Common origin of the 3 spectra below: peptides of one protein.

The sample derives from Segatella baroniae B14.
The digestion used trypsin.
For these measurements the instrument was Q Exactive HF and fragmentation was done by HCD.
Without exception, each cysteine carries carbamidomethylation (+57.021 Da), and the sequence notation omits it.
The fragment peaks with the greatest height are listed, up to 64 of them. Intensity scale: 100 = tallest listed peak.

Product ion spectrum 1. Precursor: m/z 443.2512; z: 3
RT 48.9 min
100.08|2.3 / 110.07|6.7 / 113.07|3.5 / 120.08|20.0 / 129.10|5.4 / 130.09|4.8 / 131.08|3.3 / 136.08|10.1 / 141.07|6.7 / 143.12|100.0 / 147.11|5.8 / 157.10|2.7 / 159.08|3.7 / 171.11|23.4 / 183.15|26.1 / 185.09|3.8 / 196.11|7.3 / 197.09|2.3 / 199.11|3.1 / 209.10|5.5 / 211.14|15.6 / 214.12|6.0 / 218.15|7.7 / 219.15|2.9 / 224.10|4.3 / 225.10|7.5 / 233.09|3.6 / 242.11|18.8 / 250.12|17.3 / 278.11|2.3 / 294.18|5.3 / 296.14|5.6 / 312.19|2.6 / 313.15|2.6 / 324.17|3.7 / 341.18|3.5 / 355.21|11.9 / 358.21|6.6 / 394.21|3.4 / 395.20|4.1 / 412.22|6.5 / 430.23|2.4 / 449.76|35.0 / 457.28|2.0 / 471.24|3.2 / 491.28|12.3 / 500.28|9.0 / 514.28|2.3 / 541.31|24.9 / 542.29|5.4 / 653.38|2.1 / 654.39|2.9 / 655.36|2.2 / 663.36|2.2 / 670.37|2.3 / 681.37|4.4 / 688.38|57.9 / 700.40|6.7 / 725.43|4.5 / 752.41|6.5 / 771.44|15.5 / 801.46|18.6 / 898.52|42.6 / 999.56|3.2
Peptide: AVGTTPLFVSHAK
P(correct): 0.99
Assignments:
m/z 110.07: immonium H
m/z 120.08: immonium F
m/z 129.10: y1-H2O
m/z 130.09: y1-NH3
m/z 131.08: GT-CO internal
m/z 141.07: GT-H2O internal
m/z 143.12: a2
m/z 147.11: y1
m/z 157.10: VG internal
m/z 159.08: GT internal
m/z 171.11: b2
m/z 183.15: PL-CO internal
m/z 199.11: TP internal
m/z 209.10: HA internal
m/z 211.14: PL internal
m/z 218.15: y2
m/z 225.10: SH internal
m/z 294.18: TPL-H2O internal
m/z 296.14: SHA internal
m/z 312.19: TPL internal
m/z 324.17: VSH internal
m/z 355.21: y3
m/z 358.21: PLF internal
m/z 395.20: VSHA internal
m/z 412.22: b5-H2O
m/z 430.23: b5
m/z 449.76: y8++
m/z 457.28: PLFV internal
m/z 471.24: FVSH internal
m/z 491.28: y9-H2O++
m/z 500.28: y9++
m/z 541.31: y5
m/z 670.37: y6-H2O
m/z 681.37: PLFVSH internal
m/z 688.38: y6
m/z 801.46: y7
m/z 898.52: y8
m/z 999.56: y9

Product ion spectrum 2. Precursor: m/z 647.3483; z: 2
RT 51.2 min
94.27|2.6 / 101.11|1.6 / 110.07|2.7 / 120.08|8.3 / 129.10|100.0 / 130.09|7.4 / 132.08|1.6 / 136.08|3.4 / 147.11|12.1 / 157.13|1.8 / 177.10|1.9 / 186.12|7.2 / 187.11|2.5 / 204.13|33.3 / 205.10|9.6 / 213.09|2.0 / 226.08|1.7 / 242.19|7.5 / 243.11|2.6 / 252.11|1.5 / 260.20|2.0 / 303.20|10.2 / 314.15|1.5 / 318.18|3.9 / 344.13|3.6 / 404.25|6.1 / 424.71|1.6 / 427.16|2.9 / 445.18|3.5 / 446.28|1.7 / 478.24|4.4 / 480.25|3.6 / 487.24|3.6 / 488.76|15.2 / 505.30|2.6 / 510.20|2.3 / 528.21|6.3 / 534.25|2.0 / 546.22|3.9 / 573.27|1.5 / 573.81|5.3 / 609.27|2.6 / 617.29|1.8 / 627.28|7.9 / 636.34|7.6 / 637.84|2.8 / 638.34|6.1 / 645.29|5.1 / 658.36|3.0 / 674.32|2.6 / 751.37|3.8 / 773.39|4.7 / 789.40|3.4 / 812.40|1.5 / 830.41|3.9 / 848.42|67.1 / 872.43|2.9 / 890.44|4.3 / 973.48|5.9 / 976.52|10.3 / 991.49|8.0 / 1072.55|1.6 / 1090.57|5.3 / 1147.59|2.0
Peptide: FGIKPDMTTVGK
P(correct): 0.99
Assignments:
m/z 101.11: immonium K
m/z 120.08: immonium F
m/z 129.10: y1-H2O
m/z 130.09: y1-NH3
m/z 147.11: y1
m/z 177.10: a2
m/z 186.12: y2-H2O
m/z 187.11: y2-NH3
m/z 204.13: y2
m/z 205.10: b2
m/z 213.09: PD internal
m/z 242.19: IK internal
m/z 303.20: y3
m/z 318.18: b3
m/z 344.13: PDM internal
m/z 404.25: y4
m/z 424.71: y8++
m/z 445.18: PDMT internal
m/z 446.28: b4
m/z 480.25: y9-NH3++
m/z 487.24: b9-H2O++
m/z 488.76: y9++
m/z 505.30: y5
m/z 546.22: PDMTT internal
m/z 573.81: y11++
m/z 636.34: y6
m/z 638.34: precursor-H2O++
m/z 645.29: PDMTTV internal
m/z 751.37: y7
m/z 789.40: b7
m/z 830.41: y8-H2O
m/z 848.42: y8
m/z 872.43: b8-H2O
m/z 890.44: b8
m/z 973.48: b9-H2O
m/z 976.52: y9
m/z 991.49: b9
m/z 1072.55: b10-H2O
m/z 1090.57: b10
m/z 1147.59: b11

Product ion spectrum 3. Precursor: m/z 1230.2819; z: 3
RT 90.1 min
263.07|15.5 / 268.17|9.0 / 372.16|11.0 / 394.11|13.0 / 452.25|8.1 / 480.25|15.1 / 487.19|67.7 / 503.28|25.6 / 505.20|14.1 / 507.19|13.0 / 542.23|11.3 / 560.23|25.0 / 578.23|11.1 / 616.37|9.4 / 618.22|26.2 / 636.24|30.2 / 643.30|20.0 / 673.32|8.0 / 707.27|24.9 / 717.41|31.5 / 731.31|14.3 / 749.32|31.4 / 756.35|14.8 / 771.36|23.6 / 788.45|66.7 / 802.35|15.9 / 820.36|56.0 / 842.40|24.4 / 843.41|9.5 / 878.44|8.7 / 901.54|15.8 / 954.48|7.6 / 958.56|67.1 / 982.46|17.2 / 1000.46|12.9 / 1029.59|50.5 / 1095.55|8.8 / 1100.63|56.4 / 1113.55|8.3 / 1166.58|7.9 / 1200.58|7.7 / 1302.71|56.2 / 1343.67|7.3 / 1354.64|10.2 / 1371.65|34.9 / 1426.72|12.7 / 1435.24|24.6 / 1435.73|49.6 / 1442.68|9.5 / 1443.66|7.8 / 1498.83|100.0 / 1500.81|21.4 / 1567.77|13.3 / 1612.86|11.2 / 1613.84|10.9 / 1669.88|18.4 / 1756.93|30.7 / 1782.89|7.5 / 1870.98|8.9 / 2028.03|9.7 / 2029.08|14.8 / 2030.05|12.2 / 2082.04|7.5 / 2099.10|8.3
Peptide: EIM[+15.9949]DMLAPEGPVYQAGTLSGNPVAMAAGIATLDQLK
P(correct): 0.99
Assignments:
m/z 263.07: M[+15.9949]D internal
m/z 268.17: PVA internal
m/z 372.16: b3-H2O
m/z 394.11: M[+15.9949]DM internal
m/z 480.25: PEGPV internal
m/z 487.19: b4-H2O
m/z 503.28: y4
m/z 505.20: b4
m/z 507.19: IM[+15.9949]DM internal
m/z 616.37: y5
m/z 618.22: b5-H2O
m/z 636.24: b5
m/z 717.41: y6
m/z 731.31: b6-H2O
m/z 749.32: b6
m/z 788.45: y7
m/z 802.35: b7-H2O
m/z 820.36: b7
m/z 901.54: y8
m/z 958.56: y9
m/z 1029.59: y10
m/z 1100.63: y11
m/z 1302.71: y13
m/z 1426.72: y29-NH3++
m/z 1435.24: y29++
m/z 1435.73: y29++ iso1
m/z 1498.83: y15
m/z 1612.86: y16
m/z 1669.88: y17
m/z 1756.93: y18
m/z 2099.10: y22

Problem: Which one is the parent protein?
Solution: Glutamate-1-semialdehyde 2,1-aminomutase (hemL, D8DTV2).

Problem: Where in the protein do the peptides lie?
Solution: AVGTTPLFVSHAK (31-43), FGIKPDMTTVGK (257-268), EIMDMLAPEGPVYQAGTLSGNPVAMAAGIATLDQLK (284-319).

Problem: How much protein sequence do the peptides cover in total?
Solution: They cover 14% of the protein, 61 of its 424 residues.